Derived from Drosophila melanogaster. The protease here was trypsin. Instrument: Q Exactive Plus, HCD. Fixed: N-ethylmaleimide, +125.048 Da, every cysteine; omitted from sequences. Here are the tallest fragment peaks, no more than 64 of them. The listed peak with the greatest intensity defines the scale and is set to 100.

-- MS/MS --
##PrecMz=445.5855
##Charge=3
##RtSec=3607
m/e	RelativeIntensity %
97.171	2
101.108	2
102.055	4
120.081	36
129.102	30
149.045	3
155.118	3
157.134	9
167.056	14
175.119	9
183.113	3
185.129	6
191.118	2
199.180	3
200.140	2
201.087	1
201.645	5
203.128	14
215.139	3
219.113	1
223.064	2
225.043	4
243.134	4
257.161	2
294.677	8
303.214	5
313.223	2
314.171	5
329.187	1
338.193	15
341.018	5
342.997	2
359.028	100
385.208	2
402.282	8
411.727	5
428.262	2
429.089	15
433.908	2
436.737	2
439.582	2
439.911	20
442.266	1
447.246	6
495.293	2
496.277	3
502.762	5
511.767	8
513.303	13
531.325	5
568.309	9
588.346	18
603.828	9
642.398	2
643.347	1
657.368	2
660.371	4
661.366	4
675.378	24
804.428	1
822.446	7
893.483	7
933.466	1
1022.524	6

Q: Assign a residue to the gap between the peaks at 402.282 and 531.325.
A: Difference 129.043, in line with glutamate (E) (residue mass 129.043).

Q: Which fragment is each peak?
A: 175.119 y1, 303.214 y2, 402.282 y3, 201.645 y3²⁺, 531.325 y4, 588.346 y5, 294.677 y5²⁺, 675.378 y6, 338.193 y6²⁺, 822.446 y7, 411.727 y7²⁺, 893.483 y8, 447.246 y8²⁺, 1022.524 y9, 511.767 y9²⁺, 568.309 y10²⁺, 603.828 y11²⁺, 200.140 b2, 313.223 b3, 442.266 b4, 513.303 b5, 660.371 b6, 804.428 b8, 933.466 b9, 257.161 y4-H2O²⁺, 657.368 y6-H2O, 329.187 y6-H2O²⁺, 502.762 y9-H2O²⁺, 183.113 b2-NH3, 495.293 b5-H2O, 496.277 b5-NH3, 643.347 b6-NH3, 101.108 a1, 439.582 parent-H2O³⁺, 439.911 parent-NH3³⁺, 157.134 internal-AI-CO, 185.129 internal-AI, 191.118 internal-AF-CO, 201.087 internal-EA, 215.139 internal-IE-CO, 219.113 internal-AF, 243.134 internal-IE, 314.171 internal-AIE, 385.208 internal-AIEA, 102.055 Imm-E, 120.081 Imm-F

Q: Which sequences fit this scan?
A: KAIEAFSGEVKR
Match probability: 0.99